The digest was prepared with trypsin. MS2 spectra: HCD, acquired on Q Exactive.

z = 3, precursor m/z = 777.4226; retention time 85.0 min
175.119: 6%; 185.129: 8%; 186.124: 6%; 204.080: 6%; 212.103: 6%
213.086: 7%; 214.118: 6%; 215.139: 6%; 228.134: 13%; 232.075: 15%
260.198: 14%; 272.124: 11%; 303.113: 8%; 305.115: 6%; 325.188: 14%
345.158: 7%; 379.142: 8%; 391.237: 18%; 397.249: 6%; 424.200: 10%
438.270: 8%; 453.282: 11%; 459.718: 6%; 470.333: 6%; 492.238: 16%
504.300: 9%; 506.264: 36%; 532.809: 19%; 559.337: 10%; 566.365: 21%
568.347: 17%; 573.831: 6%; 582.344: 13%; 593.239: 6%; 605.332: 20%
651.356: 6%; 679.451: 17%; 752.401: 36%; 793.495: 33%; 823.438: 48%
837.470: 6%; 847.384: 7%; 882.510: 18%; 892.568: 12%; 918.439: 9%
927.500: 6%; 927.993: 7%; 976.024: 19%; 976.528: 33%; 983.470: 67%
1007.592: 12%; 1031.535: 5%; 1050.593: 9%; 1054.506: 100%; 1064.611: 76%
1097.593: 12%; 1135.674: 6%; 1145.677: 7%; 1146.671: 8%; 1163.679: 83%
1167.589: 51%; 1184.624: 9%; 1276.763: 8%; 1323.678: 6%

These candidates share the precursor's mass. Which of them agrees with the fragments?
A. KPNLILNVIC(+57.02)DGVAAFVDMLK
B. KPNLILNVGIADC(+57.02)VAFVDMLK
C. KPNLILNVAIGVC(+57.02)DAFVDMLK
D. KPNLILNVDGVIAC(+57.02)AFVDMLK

The answer is KPNLILNVDGVIAC(+57.02)AFVDMLK, option D. b and y ion matches: 12 for A, 12 for B, 12 for C and 24 for D.

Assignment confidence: almost certain
Identified fragments: int(IA) = 185.13 | int(NV-CO) = 186.12 | int(AC(+57.02)-CO) = 204.08 | int(PN) = 212.10 | int(NV) = 214.12 | int(NL) = 228.13 | int(AC(+57.02)) = 232.08 | y2 = 260.20 | int(VDG) = 272.12 | int(AC(+57.02)A) = 303.11 | int(PNL) = 325.19 | int(IAC(+57.02)) = 345.16 | int(C(+57.02)AF) = 379.14 | y3 = 391.24 | b7++ = 397.25 | b8-NH3++ = 438.27 | b4 = 453.28 | y8++ = 492.24 | b9++ = 504.30 | y4 = 506.26 | b10++ = 532.81 | b5 = 566.37 | b11-NH3++ = 573.83 | b11++ = 582.34 | y5 = 605.33 | b6 = 679.45 | y6 = 752.40 | b7 = 793.50 | y7 = 823.44 | b8 = 892.57 | y8 = 983.47 | b9 = 1007.59 | y9 = 1054.51 | b10 = 1064.61 | b11-H2O = 1145.68 | b11-H2O iso1 = 1146.67 | b11 = 1163.68 | y10 = 1167.59 | b12 = 1276.76 | y12 = 1323.68